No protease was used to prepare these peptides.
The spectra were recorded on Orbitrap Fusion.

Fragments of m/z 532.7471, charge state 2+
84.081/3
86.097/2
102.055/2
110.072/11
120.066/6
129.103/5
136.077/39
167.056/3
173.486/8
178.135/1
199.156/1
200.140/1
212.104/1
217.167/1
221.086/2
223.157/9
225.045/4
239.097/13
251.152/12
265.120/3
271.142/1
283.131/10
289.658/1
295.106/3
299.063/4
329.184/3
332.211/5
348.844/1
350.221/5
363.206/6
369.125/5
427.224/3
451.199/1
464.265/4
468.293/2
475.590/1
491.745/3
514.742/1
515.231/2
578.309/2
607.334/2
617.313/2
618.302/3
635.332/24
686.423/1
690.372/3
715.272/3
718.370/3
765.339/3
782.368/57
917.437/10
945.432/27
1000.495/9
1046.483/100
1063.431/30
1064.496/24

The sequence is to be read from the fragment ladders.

Precursor (2+) at m/z 532.7471: neutral mass 1063.480 Da.

y ladder (C-terminus first), start = water + proton (19.018):
y1 120.066: +101.048 = T
y2 283.131: +163.065 = Y
y? 715.272: +432.141 = a gap that this step does not resolve
The gap from the last y ion to the whole peptide (MH+) is 349.21, which corresponds to a gap that this step does not resolve

b series, N-terminal end first, starting from the mass of a proton (1.007):
b2 251.152: +250.145 = a gap, perhaps H + L/I
b3 350.221: +99.069 = V
b4 464.265: +114.044 = N
b? 578.309: +114.044 = a mass that would fit N, or G + G
b? 635.332: +57.023 = G
b? 782.368: +147.036 = M(+15.99)
b? 945.432: +163.064 = Y
The gap from the last b ion to the whole peptide (MH+, less water) is 101.04, which corresponds to T

These singly charged ions give only part of the sequence: (250.145 Da)VN(114.044 Da)GM[Oxidation]YT.

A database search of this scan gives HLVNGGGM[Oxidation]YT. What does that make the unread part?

Gap 250.145 -> HL (250.143)
Gap 114.044 -> GG (114.043)
The whole peptide comes to 1063.476 Da, against 1063.480 measured.

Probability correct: 0.99
Assigned peaks: Imm-L/I = 86.097 | y1-H2O = 102.055 | Imm-H = 110.072 | y1 = 120.066 | Imm-Y = 136.077 | a2 = 223.157 | b2 = 251.152 | y2-H2O = 265.120 | int. VNG = 271.142 | y2 = 283.131 | b6^2 = 289.658 | b3-H2O = 332.211 | b3 = 350.221 | b4 = 464.265 | b6 = 578.309 | a7 = 607.334 | b7-NH3 = 618.302 | b7 = 635.332 | y7 = 715.272 | b8-CH4SO = 718.370 | b8-NH3 = 765.339 | b8 = 782.368 | a9 = 917.437 | b9 = 945.432 | precursor = 1064.496